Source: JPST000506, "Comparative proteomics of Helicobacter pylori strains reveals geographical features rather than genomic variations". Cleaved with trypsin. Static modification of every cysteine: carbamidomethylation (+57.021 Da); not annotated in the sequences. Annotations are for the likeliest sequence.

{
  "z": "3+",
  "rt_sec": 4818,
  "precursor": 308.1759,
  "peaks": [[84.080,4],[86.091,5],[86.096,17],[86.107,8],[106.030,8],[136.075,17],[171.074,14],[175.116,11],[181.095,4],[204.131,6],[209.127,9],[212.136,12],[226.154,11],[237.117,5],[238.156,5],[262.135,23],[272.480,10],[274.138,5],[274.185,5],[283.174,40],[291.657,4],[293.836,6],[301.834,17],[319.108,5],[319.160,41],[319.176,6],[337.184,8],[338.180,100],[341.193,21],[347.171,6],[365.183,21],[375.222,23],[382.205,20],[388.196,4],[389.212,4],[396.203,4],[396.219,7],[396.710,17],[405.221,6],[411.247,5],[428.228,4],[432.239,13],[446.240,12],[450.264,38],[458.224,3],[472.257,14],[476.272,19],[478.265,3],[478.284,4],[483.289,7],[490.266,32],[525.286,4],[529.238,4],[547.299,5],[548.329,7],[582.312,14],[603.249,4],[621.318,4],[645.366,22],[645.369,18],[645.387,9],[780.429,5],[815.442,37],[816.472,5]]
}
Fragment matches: y1 +R (175.116) | y2 +V (274.185) | y3 +H (411.247) | y4 +N (525.286) | y5 +G (582.312) | y5^2+ (291.657) | y6^2+ +V (341.193) | y7^2+ +Q (405.221) | y7-17^2+ (396.710) | L/I immonium (86.096)
Interpretation: IQVGNHVR [0.90]
Mods: none | Elemental formula: C39H67N15O11 | Precursor error: -9.3 ppm | Cleavages seen: 7 of 7